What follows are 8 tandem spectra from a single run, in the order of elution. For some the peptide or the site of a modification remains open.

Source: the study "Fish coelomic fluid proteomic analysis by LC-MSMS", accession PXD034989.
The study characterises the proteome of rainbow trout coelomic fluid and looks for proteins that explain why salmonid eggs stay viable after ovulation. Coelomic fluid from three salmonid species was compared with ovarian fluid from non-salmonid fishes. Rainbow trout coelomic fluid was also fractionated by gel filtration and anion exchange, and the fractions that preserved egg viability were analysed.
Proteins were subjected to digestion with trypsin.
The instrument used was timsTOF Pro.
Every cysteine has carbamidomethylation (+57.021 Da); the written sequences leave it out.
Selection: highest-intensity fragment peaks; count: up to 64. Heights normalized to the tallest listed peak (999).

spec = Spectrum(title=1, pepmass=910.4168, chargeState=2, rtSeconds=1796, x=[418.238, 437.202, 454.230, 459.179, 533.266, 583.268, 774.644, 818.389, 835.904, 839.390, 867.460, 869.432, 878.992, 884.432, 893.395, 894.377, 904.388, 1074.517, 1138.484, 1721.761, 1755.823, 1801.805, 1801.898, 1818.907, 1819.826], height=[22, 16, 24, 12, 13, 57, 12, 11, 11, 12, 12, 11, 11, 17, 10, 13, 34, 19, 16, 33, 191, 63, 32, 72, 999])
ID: NPIEEVSFM(ox)SHDKDR (good)
Matched peaks: 1819.826 [prec], 583.268 [b5], 904.388 [y7], 454.230 [b4], 418.238 [y3], 437.202 [b4-NH3], 1138.484 [y9], 533.266 [y4]

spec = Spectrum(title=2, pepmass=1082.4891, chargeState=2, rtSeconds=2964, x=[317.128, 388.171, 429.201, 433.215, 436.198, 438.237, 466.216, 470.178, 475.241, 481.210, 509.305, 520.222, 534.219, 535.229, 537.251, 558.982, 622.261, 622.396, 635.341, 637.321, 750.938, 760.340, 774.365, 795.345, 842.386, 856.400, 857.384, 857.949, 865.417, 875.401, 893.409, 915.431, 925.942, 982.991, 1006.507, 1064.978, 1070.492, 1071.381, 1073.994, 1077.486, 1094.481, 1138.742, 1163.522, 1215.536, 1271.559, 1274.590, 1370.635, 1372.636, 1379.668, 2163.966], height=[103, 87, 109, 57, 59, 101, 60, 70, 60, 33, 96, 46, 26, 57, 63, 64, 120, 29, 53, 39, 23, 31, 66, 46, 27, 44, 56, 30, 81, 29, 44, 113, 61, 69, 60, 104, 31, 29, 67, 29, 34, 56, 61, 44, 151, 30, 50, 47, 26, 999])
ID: GMQFASTAVGGSSQAM(ox)QAGFSK (good)
Matched peaks: 2163.966 [prec], 1271.559 [y13], 622.261 [b6], 915.431 [y19-H2O 2+], 317.128 [b3], 438.237 [y4], 865.417 [a9], 1073.994 [prec-NH3 2+], 1163.522 [b13-H2O], 535.229 [b5], 1370.635 [y14], 893.409 [b9], 637.321 [y6], 1094.481 [b12], 1070.492 [y10], 875.401 [b9-H2O], 1077.486 [b12-NH3], 842.386 [y18-NH3 2+]

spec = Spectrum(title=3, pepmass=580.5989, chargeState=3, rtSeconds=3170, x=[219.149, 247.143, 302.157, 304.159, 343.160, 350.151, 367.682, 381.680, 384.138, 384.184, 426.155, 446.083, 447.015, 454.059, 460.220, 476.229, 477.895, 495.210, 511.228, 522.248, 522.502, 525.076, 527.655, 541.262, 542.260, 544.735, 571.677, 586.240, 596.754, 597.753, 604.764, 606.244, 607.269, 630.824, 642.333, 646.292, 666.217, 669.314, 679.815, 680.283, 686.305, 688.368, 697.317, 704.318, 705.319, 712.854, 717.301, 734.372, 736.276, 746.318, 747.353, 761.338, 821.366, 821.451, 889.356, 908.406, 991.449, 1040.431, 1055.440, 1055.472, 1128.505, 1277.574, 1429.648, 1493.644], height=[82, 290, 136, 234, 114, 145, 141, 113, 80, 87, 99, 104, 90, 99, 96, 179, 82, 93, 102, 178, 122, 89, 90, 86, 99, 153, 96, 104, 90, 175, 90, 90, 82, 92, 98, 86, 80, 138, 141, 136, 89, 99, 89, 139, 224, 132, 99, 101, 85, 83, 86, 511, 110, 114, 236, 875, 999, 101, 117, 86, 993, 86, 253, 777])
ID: VFAMVHM(ox)FGGVEDER (firm)
Matched peaks: 991.449 [y9-CH4SO], 1128.505 [y10-CH4SO], 908.406 [y8], 1493.644 [y13], 761.338 [y7], 247.143 [b2], 1429.648 [y13-CH4SO], 304.159 [y2], 350.151 [int FAM], 704.318 [y6], 1055.440 [y9], 343.160 [int GGVE], 596.754 [y10 2+], 686.305 [y6-H2O], 646.292 [y11 2+], 219.149 [a2]

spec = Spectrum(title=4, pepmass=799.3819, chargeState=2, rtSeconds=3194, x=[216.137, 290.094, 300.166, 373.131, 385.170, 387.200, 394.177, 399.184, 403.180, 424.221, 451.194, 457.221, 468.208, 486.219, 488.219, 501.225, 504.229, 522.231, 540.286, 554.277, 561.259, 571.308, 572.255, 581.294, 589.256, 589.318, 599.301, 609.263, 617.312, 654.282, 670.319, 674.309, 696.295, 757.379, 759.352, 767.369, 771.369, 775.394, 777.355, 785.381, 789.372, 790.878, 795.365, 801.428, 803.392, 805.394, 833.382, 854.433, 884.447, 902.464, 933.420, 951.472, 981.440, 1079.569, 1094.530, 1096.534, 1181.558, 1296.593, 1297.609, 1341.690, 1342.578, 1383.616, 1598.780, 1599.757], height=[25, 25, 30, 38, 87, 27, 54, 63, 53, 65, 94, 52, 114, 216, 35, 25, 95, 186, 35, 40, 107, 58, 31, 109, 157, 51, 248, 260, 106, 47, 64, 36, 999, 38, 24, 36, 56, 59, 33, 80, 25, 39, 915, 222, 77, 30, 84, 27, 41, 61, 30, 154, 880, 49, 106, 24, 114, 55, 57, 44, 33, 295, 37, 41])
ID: TLSDSLWVSSAGSCK (tentative); alternatively TISDSLWVSSAGSCK (tentative)
Matched peaks for the leading candidate: 696.295 [y7], 795.365 [y8], 981.440 [y9], 1383.616 [y13], 609.263 [y6], 599.301 [b6-H2O], 486.219 [b5-H2O], 522.231 [y5], 1181.558 [y11], 1094.530 [y10], 617.312 [b6], 504.229 [b5], 451.194 [y4], 785.381 [b7-H2O], 803.392 [b7], 399.184 [b4-H2O], 902.464 [b8], 775.394 [a7], 1296.593 [y12], 394.177 [y3], 403.180 [int LSDS], 589.318 [a6], 884.447 [b8-H2O], 777.355 [y8-H2O], 387.200 [int SLW]

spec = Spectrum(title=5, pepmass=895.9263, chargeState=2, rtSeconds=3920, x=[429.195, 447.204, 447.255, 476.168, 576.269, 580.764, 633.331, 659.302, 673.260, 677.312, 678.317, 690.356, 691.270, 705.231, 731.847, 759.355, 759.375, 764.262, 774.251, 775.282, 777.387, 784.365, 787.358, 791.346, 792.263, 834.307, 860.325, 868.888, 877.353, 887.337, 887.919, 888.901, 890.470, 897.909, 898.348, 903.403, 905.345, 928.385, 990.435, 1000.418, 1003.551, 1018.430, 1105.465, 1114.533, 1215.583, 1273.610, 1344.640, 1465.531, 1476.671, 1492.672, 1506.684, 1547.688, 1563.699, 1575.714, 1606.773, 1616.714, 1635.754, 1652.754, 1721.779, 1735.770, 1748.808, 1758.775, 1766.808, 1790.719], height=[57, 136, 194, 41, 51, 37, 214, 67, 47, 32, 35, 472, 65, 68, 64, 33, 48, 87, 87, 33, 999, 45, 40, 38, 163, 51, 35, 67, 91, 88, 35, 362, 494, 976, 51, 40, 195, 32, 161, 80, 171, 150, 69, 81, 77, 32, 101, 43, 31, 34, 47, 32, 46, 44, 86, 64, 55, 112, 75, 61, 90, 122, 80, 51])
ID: EIDAFTPLRDDAPTET (good)
Matched peaks: 447.204 [y4], 1344.640 [b12], 1114.533 [y10], 1215.583 [y11], 659.302 [b6-H2O], 429.195 [b4], 576.269 [b5], 677.312 [b6], 1273.610 [b11]

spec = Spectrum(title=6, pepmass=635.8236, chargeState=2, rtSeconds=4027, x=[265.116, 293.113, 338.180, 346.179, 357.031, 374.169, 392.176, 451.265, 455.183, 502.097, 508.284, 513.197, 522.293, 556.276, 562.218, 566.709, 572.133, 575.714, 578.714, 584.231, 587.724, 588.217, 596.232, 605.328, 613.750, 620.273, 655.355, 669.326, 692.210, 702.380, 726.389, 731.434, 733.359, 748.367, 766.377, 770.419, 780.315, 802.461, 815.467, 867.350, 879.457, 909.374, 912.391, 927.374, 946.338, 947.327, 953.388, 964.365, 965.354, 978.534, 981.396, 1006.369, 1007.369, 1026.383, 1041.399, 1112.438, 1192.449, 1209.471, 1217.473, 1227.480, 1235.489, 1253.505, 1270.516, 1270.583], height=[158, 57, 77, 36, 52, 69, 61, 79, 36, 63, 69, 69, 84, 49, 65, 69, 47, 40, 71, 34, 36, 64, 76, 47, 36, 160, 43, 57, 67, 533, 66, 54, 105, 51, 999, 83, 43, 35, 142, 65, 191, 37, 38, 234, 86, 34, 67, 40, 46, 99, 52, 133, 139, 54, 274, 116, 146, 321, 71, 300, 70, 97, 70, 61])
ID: EYVLPM(ox)FEVK (firm)
Matched peaks: 766.377 [y6], 702.380 [y6-CH4SO], 879.457 [y7], 620.273 [int PM(ox)FEV], 265.116 [a2], 815.467 [y7-CH4SO], 978.534 [y8], 522.293 [y4], 374.169 [b3-H2O], 392.176 [b3], 669.326 [y5], 293.113 [b2], 748.367 [y6-H2O], 605.328 [y5-CH4SO]

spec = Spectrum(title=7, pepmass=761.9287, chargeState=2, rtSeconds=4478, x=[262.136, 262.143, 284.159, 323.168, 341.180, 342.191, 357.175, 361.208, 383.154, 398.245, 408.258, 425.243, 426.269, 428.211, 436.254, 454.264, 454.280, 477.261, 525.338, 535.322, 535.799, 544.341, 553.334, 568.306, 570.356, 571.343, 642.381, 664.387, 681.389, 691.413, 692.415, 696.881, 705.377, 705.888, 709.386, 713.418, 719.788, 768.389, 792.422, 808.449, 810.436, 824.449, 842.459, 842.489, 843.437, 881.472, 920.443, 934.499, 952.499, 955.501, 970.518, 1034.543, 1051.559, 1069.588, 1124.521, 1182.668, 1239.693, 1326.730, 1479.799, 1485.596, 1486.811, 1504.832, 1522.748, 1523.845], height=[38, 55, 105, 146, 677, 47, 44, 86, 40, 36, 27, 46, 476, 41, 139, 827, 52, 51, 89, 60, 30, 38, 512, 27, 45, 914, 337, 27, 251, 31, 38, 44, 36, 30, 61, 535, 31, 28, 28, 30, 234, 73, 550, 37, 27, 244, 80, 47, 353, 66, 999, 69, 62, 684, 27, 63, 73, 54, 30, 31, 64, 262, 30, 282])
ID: DKPLVQEGPGITLR (fair)
Matched peaks: 970.518 [y9], 454.264 [b4], 1069.588 [y10], 341.180 [b3], 842.459 [y8], 713.418 [y7], 553.334 [b5], 426.269 [a4], 952.499 [y9-H2O], 681.389 [b6], 810.436 [b7], 323.168 [b3-H2O], 436.254 [b4-H2O], 525.338 [a5], 824.449 [y8-H2O], 1182.668 [y11], 535.322 [b5-H2O], 477.261 [y9-NH3 2+], 357.175 [int VQE], 792.422 [b7-H2O]

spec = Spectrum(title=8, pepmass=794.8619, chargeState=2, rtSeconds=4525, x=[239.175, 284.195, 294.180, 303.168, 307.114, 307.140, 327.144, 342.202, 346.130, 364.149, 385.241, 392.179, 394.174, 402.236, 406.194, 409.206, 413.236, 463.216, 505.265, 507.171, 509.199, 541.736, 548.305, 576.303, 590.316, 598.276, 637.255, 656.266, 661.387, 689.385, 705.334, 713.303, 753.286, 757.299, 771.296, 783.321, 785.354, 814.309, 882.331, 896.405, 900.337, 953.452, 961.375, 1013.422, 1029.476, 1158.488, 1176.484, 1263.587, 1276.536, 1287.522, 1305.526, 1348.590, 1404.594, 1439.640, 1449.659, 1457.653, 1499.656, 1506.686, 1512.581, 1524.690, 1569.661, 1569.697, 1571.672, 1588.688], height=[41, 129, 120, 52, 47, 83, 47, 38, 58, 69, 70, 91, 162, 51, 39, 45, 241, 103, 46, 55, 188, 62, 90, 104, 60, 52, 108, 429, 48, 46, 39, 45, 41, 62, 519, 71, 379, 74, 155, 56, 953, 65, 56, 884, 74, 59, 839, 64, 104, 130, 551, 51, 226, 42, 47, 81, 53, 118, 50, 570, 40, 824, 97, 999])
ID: ALVEYLEDFDSCK (firm)
Matched peaks: 900.337 [y7], 1013.422 [y8], 1176.484 [y9], 1305.526 [y10], 771.296 [y6], 656.266 [y5], 413.236 [b4], 1404.594 [y11], 509.199 [y4], 394.174 [y3], 882.331 [y7-H2O], 1287.522 [y10-H2O], 284.195 [b3], 576.303 [b5], 392.179 [int VEY], 548.305 [a5], 307.140 [y2], 385.241 [a4], 507.171 [int EDFD], 1499.656 [y12-H2O], 661.387 [a6], 505.265 [int LVEY], 689.385 [b6], 753.286 [y6-H2O], 406.194 [int EYL], 342.202 [int LVE]